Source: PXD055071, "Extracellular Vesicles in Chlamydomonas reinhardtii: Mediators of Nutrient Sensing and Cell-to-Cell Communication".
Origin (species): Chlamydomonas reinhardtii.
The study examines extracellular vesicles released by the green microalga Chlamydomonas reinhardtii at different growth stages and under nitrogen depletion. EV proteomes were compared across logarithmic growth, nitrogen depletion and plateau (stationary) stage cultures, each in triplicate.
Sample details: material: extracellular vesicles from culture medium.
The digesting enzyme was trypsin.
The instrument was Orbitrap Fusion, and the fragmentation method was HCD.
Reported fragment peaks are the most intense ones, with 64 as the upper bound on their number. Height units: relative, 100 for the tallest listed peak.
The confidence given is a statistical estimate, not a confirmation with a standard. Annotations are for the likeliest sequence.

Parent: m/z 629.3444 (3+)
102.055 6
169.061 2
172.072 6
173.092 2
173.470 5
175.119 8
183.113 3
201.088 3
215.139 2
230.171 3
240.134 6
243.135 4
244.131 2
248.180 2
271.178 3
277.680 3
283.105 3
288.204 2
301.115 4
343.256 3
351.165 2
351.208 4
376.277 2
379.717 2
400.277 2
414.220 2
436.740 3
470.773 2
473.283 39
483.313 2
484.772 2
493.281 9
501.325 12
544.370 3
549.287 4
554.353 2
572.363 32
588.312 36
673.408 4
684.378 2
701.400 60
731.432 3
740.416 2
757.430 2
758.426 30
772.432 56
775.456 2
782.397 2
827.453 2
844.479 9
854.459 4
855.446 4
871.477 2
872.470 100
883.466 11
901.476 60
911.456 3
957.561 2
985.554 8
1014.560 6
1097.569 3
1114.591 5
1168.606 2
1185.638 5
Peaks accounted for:
m/z 175.12: y1 +R
m/z 288.20: y2 +L
m/z 473.28: y4 +GQ
m/z 588.31: y5 +D
m/z 772.43: y7 +AL
m/z 901.48: y8 +E
m/z 1014.56: y9 +I
m/z 343.26: b1 +[TMT6plex]-L
m/z 400.28: b2 +G
m/z 501.33: b3 +T
m/z 572.36: b4 +A
m/z 701.40: b5 +E
m/z 758.43: b6 +G
m/z 872.47: b7 +N
m/z 985.55: b8 +I
m/z 1114.59: b9 +E
m/z 1185.64: b10 +A
m/z 271.18: y2-NH3
m/z 883.47: y8-H2O
m/z 483.31: b3-H2O
m/z 554.35: b4-H2O
m/z 740.42: b6-H2O
m/z 854.46: b7-H2O
m/z 855.45: b7-NH3
m/z 1097.57: b9-NH3
m/z 1168.61: b10-NH3
m/z 544.37: a4
m/z 673.41: a5
m/z 844.48: a7
m/z 957.56: a8
m/z 172.07: internal-GN
m/z 173.09: internal-TA
m/z 201.09: internal-AE
m/z 215.14: internal-IE-CO
m/z 243.14: internal-IE
m/z 283.11: internal-EGN-H2O
m/z 301.12: internal-EGN
m/z 102.06: imm. E
m/z 230.17: intact tag
Proposed sequence: [TMT6plex]-LGTAEGNIEALDGQLR
Posterior probability: 0.99
Mods: a TMT 6/10/11-plex tag on the N-terminus
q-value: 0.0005
Protein match: EF-hand domain-containing protein (CHLRE_17g718900v5, A0A2K3CQ62)
Position in protein: 577-592
Precursor neutral mass: 1885.011 Da
Residues whose order the peaks leave open: G13-Q14